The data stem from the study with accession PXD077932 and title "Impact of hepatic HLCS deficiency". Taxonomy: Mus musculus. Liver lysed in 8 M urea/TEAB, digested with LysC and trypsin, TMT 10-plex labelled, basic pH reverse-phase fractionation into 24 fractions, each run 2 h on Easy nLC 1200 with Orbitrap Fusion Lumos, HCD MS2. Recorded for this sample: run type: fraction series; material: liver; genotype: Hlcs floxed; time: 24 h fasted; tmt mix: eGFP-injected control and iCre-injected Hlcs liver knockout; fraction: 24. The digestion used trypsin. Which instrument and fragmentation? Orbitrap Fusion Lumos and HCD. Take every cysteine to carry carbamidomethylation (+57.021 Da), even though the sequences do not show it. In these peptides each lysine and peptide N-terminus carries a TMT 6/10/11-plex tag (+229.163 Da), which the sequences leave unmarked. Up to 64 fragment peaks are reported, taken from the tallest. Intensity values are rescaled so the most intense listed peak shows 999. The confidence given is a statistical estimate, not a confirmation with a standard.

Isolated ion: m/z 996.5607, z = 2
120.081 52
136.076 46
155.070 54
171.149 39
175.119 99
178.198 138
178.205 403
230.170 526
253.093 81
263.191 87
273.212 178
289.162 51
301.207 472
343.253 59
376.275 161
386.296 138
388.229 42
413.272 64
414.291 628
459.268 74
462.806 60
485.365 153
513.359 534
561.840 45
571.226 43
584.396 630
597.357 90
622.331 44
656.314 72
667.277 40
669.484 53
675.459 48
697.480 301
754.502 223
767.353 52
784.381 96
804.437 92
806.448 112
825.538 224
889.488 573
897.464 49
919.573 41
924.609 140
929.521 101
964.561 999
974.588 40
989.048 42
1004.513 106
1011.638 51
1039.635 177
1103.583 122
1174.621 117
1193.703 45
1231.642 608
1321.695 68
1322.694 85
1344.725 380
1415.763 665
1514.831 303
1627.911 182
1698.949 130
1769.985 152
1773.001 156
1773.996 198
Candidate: ALVALGAVDM[+15.9949]ALYAVGGR 99%
Mods: oxidation on M10; Molecular formula: C86[13C]4H151N22[15N]O25S; Mass error: -0.4 ppm; Explained intensity: 76%; Bonds covered: 15 of 17; Order not shown by the fragments: A11-L12
Fragment annotation:
120.081 52 ?
136.076 46 Y immonium
155.070 54 ?
171.149 39 ?
175.119 99 y1
178.198 138 ?
178.205 403 ?
230.170 526 tag ion
253.093 81 ?
263.191 87 ?
273.212 178 a1
289.162 51 y3
301.207 472 b1
343.253 59 ?
376.275 161 ?
386.296 138 a2
388.229 42 y4
413.272 64 ?
414.291 628 b2
459.268 74 y5
462.806 60 ?
485.365 153 a3
513.359 534 b3
561.840 45 ?
571.226 43 ?
584.396 630 b4
597.357 90 ?
622.331 44 y6
656.314 72 ?
667.277 40 ?
669.484 53 a5
675.459 48 ?
697.480 301 b5
754.502 223 b6
767.353 52 ?
784.381 96 ?
804.437 92 ?
806.448 112 y8
825.538 224 b7
889.488 573 y9-CH4SO
897.464 49 ?
919.573 41 ?
924.609 140 b8
929.521 101 ?
964.561 999 p-CH4SO^2
974.588 40 ?
989.048 42 ?
1004.513 106 y10-CH4SO
1011.638 51 a9
1039.635 177 b9
1103.583 122 y11-CH4SO
1174.621 117 y12-CH4SO
1193.703 45 b11-CH4SO
1231.642 608 y13-CH4SO
1321.695 68 ?
1322.694 85 ?
1344.725 380 y14-CH4SO
1415.763 665 y15-CH4SO
1514.831 303 y16-CH4SO
1627.911 182 y17-CH4SO
1698.949 130 ?
1769.985 152 ?
1773.001 156 ?
1773.996 198 ?